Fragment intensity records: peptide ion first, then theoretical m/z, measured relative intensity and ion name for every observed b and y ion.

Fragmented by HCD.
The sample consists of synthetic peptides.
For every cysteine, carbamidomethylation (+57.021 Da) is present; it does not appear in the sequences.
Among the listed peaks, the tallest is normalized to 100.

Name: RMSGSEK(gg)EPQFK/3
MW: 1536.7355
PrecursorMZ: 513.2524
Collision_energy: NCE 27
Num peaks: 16
147.113 13 y1
260.150 5 y4(2+)
288.149 3 b2
294.181 20 y2
375.181 2 b3
422.240 4 y3
432.202 11 b4
510.232 27 b8(2+)
519.293 100 y4
553.777 2 y8(2+)
558.759 2 b9(2+)
622.788 11 b10(2+)
648.277 33 b6
696.322 11 b11(2+)
890.473 12 y6
1019.457 6 b8

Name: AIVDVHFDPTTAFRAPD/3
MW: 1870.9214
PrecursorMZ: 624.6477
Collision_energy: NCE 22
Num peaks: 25
134.045 4 y1
185.128 28 b2
231.098 14 y2
284.197 4 b3
338.674 3 y6(2+)
389.198 12 y7(2+)
399.224 2 b4
449.227 4 b8(2+)
458.236 4 y4
488.248 13 y9(2+)
497.753 7 b9(2+)
548.277 9 b10(2+)
605.304 36 y5
676.341 25 y6
687.826 4 y12(2+)
737.360 7 y13(2+)
777.389 28 y7
794.873 16 y14(2+)
821.423 15 b15(2+)
844.407 100 y15(2+)
897.446 13 b8
975.489 5 y9
994.499 2 b9
1090.516 2 y10
1095.547 6 b10

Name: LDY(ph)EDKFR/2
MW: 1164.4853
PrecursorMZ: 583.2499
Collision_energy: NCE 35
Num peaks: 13
175.119 44 y1
229.118 25 b2
322.187 43 y2
450.282 92 y3
469.194 71 y6(2+)
472.148 22 b3
526.708 100 y7(2+)
565.309 57 y4
601.191 5 b4
694.352 52 y5
716.217 6 b5
937.382 64 y6
1052.408 100 y7

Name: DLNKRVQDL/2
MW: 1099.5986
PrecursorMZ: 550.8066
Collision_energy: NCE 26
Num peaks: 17
132.102 7 y1
229.118 25 b2
247.129 11 y2
343.161 6 b3
375.187 4 y3
379.730 2 y6(2+)
427.746 26 b7(2+)
436.751 55 y7(2+)
474.256 4 y4
485.259 100 b8(2+)
493.293 64 y8(2+)
627.357 8 b5
630.357 23 y5
726.426 10 b6
758.452 21 y6
854.484 10 b7
872.495 38 y7

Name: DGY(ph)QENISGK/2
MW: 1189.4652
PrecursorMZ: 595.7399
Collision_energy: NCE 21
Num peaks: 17
147.113 9 y1
173.056 4 b2
204.134 32 y2
291.166 100 y3
404.250 25 y4
416.085 38 b3
509.716 17 y8(2+)
518.293 29 y5
538.226 22 y9(2+)
544.144 16 b4
647.336 33 y6
673.187 16 b5
775.394 45 y7
787.229 10 b6
900.313 44 b7
987.346 14 b8
1018.424 10 y8

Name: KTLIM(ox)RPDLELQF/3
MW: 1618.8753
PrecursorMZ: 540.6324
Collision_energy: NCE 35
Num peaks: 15
166.086 100 y1
230.150 4 b2
294.145 3 y2
343.234 2 b3
456.318 2 b4
486.271 16 b8(2+)
509.272 2 y8(2+)
542.813 13 b9(2+)
607.334 76 b10(2+)
663.876 26 b11(2+)
727.905 6 b12(2+)
759.455 1 b6
971.534 1 b8
1213.661 3 b10
1326.745 2 b11

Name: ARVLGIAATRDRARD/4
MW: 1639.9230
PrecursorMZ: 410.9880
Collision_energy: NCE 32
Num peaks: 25
134.045 2 y1
228.146 14 b2
249.163 2 b5(2+)
259.146 17 y4(2+)
316.659 2 y5(2+)
320.837 3 y8(3+)
327.214 18 b3
344.516 23 y9(3+)
361.183 4 y3
401.218 13 y11(3+)
427.590 3 b12(3+)
438.913 13 y12(3+)
440.298 6 b4
445.234 3 y7(2+)
471.936 10 y13(3+)
480.752 11 y8(2+)
497.319 100 b5
516.271 24 y9(2+)
517.284 5 y4
562.830 10 b11(2+)
572.813 2 y10(2+)
601.323 8 y11(2+)
610.404 17 b6
657.865 2 y12(2+)
681.441 4 b7

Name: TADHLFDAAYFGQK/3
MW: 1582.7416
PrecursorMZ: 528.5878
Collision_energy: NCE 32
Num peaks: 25
147.113 14 y1
173.092 8 b2
240.134 10 y4(2+)
275.171 7 y2
321.666 10 y5(2+)
332.193 59 y3
400.682 18 b7(2+)
425.178 16 b4
436.201 10 b8(2+)
479.261 100 y4
538.262 27 b5
642.325 98 y5
648.822 3 y11(2+)
685.330 13 b6
706.336 7 y12(2+)
713.362 46 y6
741.854 5 y13(2+)
784.399 18 y7
800.357 55 b7
871.394 61 b8
899.426 15 y8
942.432 43 b9
1046.494 9 y9
1105.495 7 b10
1159.578 4 y10

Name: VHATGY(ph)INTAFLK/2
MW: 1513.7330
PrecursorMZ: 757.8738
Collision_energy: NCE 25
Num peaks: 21
147.113 9 y1
237.135 80 b2
260.197 9 y2
308.172 37 b3
407.265 10 y3
409.219 11 b4
478.302 3 y4
519.226 2 b9(2+)
554.745 2 b10(2+)
628.279 3 b11(2+)
693.393 2 y6
708.340 65 y12(2+)
709.271 2 b6
806.477 6 y7
1049.507 5 y8
1106.528 25 y9
1108.482 9 b10
1207.576 45 y10
1255.551 11 b11
1278.613 100 y11
1368.635 5 b12

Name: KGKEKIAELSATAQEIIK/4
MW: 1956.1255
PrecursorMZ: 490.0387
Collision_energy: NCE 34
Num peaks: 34
147.113 100 y1
186.124 10 b2
187.144 1 y3(2+)
260.197 67 y2
286.182 4 b5(2+)
314.219 6 b3
315.695 6 y5(2+)
351.213 9 y6(2+)
362.217 4 b10(3+)
373.281 30 y3
378.242 4 b7(2+)
401.737 9 y7(2+)
419.578 4 b12(3+)
437.256 6 y8(2+)
442.764 30 b8(2+)
443.261 25 b4
480.772 3 y9(2+)
499.306 48 b9(2+)
502.324 59 y4
542.822 58 b10(2+)
571.356 9 b5
578.340 71 b11(2+)
604.347 3 b17(3+)
628.864 36 b12(2+)
630.382 78 y5
664.383 14 b13(2+)
701.419 72 y6
728.412 9 b14(2+)
755.477 7 b7
792.933 6 b15(2+)
802.467 32 y7
873.504 9 y8
884.520 10 b8
997.604 7 b9

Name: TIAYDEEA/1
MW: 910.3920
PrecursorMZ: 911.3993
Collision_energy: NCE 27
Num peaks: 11
215.139 61 b2
219.098 9 y2
286.176 100 b3
348.140 12 y3
449.239 16 b4
463.167 11 y4
564.266 23 b5
626.230 25 y5
693.309 14 b6
697.268 19 y6
822.352 13 b7

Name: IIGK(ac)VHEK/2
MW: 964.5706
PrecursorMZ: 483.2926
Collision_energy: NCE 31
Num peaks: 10
147.113 2 y1
227.175 10 b2
276.155 3 y2
370.208 4 y6(2+)
413.214 14 y3
426.751 12 y7(2+)
512.283 7 y4
682.388 3 y5
739.410 100 y6
852.494 21 y7

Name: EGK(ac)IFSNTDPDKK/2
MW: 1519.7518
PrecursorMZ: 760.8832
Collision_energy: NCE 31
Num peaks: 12
147.113 12 y1
275.208 24 y2
357.177 100 b3
470.261 17 b4
487.287 74 y4
696.362 4 y12(2+)
703.362 4 y6
817.405 15 y7
904.437 46 y8
1034.479 12 b9
1051.505 100 y9
1164.589 47 y10